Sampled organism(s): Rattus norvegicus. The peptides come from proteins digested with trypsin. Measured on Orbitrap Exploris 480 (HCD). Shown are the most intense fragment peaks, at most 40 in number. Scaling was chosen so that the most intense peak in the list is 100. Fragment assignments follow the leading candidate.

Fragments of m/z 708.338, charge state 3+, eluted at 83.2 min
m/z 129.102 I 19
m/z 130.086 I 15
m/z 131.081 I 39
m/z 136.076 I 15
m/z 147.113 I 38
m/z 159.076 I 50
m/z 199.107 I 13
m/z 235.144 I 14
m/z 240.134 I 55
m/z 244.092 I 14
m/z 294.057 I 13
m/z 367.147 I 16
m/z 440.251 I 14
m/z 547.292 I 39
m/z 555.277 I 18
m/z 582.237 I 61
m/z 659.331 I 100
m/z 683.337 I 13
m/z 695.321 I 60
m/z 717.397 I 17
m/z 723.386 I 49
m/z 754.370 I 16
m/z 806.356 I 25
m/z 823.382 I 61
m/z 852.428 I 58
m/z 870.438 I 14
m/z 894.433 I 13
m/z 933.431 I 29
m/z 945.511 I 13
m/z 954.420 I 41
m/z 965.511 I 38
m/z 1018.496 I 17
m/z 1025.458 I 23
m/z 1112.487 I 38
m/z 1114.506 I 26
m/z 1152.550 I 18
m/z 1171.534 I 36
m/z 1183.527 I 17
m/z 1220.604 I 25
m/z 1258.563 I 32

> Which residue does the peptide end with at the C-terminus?
K, that is, lysine.

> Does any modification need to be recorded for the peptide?
Yep: methylthio (MMTS) blocking on C18.

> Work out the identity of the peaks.
y1 +K: 147.113
y3 +C(mmts)A: 367.147
y5 +SQ: 582.237
y6 +L: 695.321
y7 +Q: 823.382
y8 +M: 954.420
y9 +A: 1025.458
y10 +S: 1112.487
y11 +A: 1183.527
y17^2: 933.431
b2 +AS: 159.076
y1-H2O: 129.102
y1-NH3: 130.086
y7-NH3: 806.356
b3-H2O: 240.134
b12-NH3: 1152.550
a2: 131.081
internal PT: 199.107
internal QD: 244.092
internal PTIQ: 440.251
internal PTIQD: 555.277
internal PTIQDQ: 683.337

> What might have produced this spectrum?
ASVPTIQDQASAMQLSQC(mmts)AK
Estimated confidence: 0.99

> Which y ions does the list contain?
y1, y3, y5, y6, y7, y8, y9, y10, y11 and y17.